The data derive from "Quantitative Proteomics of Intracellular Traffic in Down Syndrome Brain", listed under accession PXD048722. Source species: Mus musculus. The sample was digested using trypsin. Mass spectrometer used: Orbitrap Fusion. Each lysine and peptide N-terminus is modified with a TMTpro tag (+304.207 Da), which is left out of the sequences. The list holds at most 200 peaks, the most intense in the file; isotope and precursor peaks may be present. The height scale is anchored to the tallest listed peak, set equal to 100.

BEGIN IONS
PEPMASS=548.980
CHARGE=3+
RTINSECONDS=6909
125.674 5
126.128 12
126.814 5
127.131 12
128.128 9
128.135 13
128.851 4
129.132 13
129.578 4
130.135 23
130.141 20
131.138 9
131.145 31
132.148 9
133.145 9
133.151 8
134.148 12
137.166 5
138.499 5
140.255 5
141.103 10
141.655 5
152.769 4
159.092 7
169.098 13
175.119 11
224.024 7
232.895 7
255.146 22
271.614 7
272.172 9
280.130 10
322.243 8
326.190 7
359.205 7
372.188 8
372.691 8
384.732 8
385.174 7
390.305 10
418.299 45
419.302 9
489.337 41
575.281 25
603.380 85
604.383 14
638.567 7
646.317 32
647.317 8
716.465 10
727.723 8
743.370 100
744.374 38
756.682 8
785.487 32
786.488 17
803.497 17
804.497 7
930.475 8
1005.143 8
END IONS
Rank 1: LANISVPASESPR
Confidence: high
Elemental formula: C65[13C]7H122N18[15N]2O23
Explained intensity: 84%
Source protein: 182 kDa tankyrase-1-binding protein (Tnks1bp1, P58871)
Position in protein: 290-302
Organism: Mus musculus
Neutral mass: 1643.918 Da
Residues whose order the peaks leave open: S9-E10
Interpreted peaks:
  175.119 y1+
  272.172 y2+
  359.205 y3+
  575.281 y5+
  646.317 y6+
  743.370 y7+
  372.188 y7++
  418.299 b1+
  489.337 b2+
  603.380 b3+
  716.465 b4+
  803.497 b5+
  255.146 y2-NH3+
  785.487 b5-H2O+
  390.305 a1+
  141.103 internal-PA-CO
  169.098 internal-PA
  385.174 internal-PASE
  126.128 reporter ion
  127.131 reporter ion
  128.128 reporter ion
  128.135 reporter ion
  129.132 reporter ion
  130.135 reporter ion
  130.141 reporter ion
  131.138 reporter ion
  131.145 reporter ion
  132.148 reporter ion
  133.145 reporter ion
  133.151 reporter ion
  134.148 reporter ion
  372.691 y7++ isotope
  419.302 b1+ isotope
  604.383 b3+ isotope
  647.317 y6+ isotope
  744.374 y7+ isotope
  786.488 b5-H2O+ isotope
  804.497 b5+ isotope